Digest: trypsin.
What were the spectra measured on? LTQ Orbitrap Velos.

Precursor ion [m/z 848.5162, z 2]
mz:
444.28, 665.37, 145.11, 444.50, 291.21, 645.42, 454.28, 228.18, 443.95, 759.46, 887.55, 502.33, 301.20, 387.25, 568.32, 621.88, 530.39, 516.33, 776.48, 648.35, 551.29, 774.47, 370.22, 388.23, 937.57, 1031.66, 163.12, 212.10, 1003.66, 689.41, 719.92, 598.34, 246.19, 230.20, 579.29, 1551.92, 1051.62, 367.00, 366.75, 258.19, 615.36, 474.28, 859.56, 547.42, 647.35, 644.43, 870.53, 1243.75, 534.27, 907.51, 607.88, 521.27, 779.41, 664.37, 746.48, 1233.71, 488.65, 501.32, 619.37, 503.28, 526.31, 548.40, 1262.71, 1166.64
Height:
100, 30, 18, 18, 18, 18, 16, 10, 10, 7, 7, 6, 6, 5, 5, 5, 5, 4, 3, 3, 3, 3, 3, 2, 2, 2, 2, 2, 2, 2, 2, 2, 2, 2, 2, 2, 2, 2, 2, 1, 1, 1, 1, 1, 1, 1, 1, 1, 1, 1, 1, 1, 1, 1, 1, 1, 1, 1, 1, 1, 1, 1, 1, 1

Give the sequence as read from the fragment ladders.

The precursor at m/z 848.5162 with charge 2+ has a neutral mass of 1695.018 Da.

y series, reading in from the C-terminus, initial value water plus a proton (19.018):
y1 291.21: +272.19 = K(+144.10)
y2 454.28: +163.07 = Y
y3 568.32: +114.04 = N
y4 665.37: +97.05 = P
y5 937.57: +272.20 = K(+144.10)
y6 1051.62: +114.05 = N
y7 1166.64: +115.02 = D
Mass difference, last y ion to MH+: 529.39 = possibly K(+144.10) + L/I, after taking off the terminal +144.10

b series, read from the N-terminus, starting from a proton (1.007):
b1 258.19: +257.18 = L/I with the terminal +144.10
b2 530.39: +272.20 = K(+144.10)
b3 645.42: +115.03 = D
b4 759.46: +114.04 = N
b5 1031.66: +272.20 = K(+144.10)

The matched peptide is (itraq4)-LK(itraq4)DNK(itraq4)PNYK(itraq4), calculated mass 1695.017 Da. The mass differences alone cannot distinguish L from I.

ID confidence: 99%
Ions assigned:
mz,ion
145.11,tag ion
230.20,a1
258.19,b1
291.21,y1
454.28,y2
516.33,b5^2
526.31,y6^2
530.39,b2
551.29,y3-NH3
568.32,y3
598.34,internal NK(itraq4)PN
621.88,b7^2
645.42,b3
648.35,y4-NH3
665.37,y4
719.92,y8^2
759.46,b4
774.47,internal K(itraq4)DNK(itraq4)
937.57,y5
1003.66,a5
1031.66,b5
1051.62,y6
1166.64,y7